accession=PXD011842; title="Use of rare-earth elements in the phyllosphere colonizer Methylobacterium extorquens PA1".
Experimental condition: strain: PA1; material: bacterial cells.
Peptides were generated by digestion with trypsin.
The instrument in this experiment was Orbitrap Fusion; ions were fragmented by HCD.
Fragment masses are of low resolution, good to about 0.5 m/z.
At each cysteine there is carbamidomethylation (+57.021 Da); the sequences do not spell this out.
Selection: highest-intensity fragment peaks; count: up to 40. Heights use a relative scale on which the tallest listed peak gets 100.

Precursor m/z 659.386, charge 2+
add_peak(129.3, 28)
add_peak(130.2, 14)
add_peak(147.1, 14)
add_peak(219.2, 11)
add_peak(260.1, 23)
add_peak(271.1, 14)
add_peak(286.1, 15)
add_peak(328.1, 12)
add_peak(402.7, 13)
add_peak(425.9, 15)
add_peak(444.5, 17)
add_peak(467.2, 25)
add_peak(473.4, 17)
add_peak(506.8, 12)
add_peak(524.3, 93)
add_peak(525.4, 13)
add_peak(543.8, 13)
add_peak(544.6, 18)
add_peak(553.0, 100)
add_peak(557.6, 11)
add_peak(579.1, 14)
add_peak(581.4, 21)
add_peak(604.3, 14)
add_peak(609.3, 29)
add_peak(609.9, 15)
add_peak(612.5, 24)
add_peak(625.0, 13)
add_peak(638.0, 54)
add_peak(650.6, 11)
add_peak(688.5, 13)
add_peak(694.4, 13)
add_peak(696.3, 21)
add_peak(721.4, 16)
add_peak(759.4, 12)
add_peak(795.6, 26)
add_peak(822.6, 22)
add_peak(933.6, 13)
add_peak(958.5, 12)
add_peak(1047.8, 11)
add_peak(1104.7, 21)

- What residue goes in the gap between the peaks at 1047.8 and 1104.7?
  They sit 56.9 apart, and that matches glycine (G) (residue mass 57.0).

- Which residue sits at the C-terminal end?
  Lysine (K)

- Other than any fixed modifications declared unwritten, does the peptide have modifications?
  Yes, carbamylation on the N-terminus.

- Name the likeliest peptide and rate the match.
  [+43.0058]-GIGPQQIHALLK (0.85)

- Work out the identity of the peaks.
  553.0 y10++
524.3 y9++
260.1 y2+
822.6 y7+
581.4 y5+
1104.7 y10+
444.5 y4+
473.4 b9++
147.1 y1+
271.1 b3+
694.4 y6+
933.6 y8-NH3+
1047.8 y9+
650.6 parent-H2O++

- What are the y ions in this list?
  y1, y2, y4, y5, y6, y7, y9 and y10.